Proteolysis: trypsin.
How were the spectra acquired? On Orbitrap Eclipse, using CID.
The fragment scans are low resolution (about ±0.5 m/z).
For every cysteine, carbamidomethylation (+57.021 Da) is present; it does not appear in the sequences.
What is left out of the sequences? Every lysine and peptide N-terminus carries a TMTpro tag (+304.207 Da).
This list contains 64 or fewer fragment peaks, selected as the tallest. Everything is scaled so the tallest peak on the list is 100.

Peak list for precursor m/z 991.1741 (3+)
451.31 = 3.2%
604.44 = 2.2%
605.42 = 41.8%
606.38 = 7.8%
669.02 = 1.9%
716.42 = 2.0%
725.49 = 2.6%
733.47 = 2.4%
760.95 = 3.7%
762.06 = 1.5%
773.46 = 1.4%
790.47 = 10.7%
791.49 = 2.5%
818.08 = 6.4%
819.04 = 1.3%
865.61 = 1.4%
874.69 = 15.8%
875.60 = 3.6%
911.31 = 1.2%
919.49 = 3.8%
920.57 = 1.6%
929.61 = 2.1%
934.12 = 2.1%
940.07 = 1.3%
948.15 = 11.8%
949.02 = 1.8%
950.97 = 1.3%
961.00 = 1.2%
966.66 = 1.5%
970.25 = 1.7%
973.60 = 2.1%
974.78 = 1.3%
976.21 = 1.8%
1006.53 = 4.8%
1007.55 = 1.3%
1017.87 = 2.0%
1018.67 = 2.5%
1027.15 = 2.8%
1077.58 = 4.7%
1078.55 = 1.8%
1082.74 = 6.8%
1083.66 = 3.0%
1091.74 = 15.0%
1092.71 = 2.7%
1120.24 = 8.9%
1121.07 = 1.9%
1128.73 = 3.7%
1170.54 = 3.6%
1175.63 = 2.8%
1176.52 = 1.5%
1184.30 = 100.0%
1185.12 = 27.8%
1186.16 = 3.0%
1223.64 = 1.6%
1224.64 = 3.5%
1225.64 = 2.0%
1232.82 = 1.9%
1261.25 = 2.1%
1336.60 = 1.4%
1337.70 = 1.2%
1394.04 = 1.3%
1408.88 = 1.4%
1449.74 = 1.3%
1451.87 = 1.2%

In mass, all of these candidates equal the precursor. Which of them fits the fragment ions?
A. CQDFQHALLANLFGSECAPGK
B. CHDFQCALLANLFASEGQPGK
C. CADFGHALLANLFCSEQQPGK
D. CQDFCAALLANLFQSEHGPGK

B
b and y ion matches: 6 for A, 26 for B, 10 for C and 5 for D.

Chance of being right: 0.99
Assigned peaks:
ion	m/z
y1	451.31
y3	605.42
y3 13C	606.38
b9++	725.49
y4	733.47
b10++	760.95
y5	790.47
y5 13C	791.49
b11++	818.08
b12++	874.69
y6	919.49
y6 13C	920.57
b13++	948.15
y7	1006.53
y7 13C	1007.55
b15++	1027.15
y8	1077.58
y8 13C	1078.55
b16++	1091.74
b17++	1120.24
b18++	1184.30
y9	1224.64
y9 13C	1225.64
b20++	1261.25